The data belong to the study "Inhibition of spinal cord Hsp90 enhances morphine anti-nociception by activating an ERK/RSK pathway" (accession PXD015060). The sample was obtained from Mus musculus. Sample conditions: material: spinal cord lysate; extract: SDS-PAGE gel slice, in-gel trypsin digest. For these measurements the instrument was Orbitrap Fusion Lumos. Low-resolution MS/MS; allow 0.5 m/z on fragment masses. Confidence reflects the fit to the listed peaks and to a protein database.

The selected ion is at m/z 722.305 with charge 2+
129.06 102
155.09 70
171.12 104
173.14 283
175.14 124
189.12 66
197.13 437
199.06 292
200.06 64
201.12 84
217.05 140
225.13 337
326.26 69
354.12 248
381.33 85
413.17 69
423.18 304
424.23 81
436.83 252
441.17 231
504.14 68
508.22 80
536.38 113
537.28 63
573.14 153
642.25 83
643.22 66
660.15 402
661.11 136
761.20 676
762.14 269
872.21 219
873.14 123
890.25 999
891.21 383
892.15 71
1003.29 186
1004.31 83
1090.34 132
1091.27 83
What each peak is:
175.14 → y1
1003.29 → y9
1090.34 → y10
225.13 → b2
354.12 → b3
441.17 → b4
890.25 → b8
536.38 → y5-H2O
423.18 → b4-H2O
872.21 → b8-H2O
197.13 → a2
326.26 → a3
413.17 → a4
424.23 → b4-H2O M+1
873.14 → b8-H2O M+1
891.21 → b8 M+1
1004.31 → y9 M+1
1091.27 → y10 M+1
Ranking:
  GS(ph)ESPHSQPPANR (prob. 95%)
Molecular formula: C55H87N20O24P
Monoisotopic mass: 1442.5940 Da
Protein match: Zinc finger protein 750 (Znf750, Q8BH05)
Position in protein: 456-468
Residues whose order the peaks leave open: G1-S2, P5-Q8, P9-N12